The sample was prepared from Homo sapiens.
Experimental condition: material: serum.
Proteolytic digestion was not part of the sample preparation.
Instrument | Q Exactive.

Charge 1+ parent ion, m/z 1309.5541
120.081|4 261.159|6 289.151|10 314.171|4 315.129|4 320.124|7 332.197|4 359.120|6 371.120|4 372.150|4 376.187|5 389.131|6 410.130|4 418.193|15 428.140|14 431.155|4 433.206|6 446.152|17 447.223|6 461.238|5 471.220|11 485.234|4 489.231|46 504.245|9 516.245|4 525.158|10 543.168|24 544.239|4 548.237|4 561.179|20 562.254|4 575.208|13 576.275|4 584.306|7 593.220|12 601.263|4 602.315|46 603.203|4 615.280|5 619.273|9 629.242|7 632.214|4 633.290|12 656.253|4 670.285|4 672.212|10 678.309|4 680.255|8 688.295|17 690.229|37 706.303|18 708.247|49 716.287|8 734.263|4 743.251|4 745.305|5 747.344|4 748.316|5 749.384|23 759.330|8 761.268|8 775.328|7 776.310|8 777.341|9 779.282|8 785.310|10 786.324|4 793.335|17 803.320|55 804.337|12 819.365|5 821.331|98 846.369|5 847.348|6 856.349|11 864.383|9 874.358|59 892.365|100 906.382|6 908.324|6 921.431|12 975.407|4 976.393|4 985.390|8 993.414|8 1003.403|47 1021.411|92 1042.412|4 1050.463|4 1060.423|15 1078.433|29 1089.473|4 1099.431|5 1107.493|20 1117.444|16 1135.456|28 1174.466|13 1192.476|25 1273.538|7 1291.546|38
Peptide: DSGEGDFLAEGGGV - 99%
Modified residues: none
Molecular formula: C54H80N14O24
Mass error: -0.1 ppm
Explained intensity: 68%
Cleavages seen: 11 of 13
Protein match: Fibrinogen alpha chain (FGA, P02671)
Residues: 21-34
Protein's organism: Homo sapiens
Precursor neutral mass: 1308.547 Da
Residues whose order the peaks leave open: D1-S2, G3-E4
Annotated peaks: 120.081 = imm(F), 261.159 = internal FL, 289.151 = y4, 314.171 = internal LAE, 315.129 = internal AEGG, 320.124 = internal GDF, 332.197 = internal FLA, 359.120 = internal GEGD, 376.187 = internal DFL, 389.131 = b4, 418.193 = y5, 433.206 = internal GDFL, 446.152 = b5, 447.223 = internal DFLA, 461.238 = internal FLAE, 489.231 = y6, 561.179 = b6, 584.306 = y7-H2O, 602.315 = y7, 680.255 = a7, 708.247 = b7, 749.384 = y8, 793.335 = a8, 803.320 = b8-H2O, 821.331 = b8, 874.358 = b9-H2O, 892.365 = b9, 921.431 = y10, 993.414 = a10, 1003.403 = b10-H2O, 1021.411 = b10, 1060.423 = b11-H2O, 1078.433 = b11, 1107.493 = y12, 1117.444 = b12-H2O, 1135.456 = b12, 1174.466 = b13-H2O, 1192.476 = b13, 1291.546 = p-H2O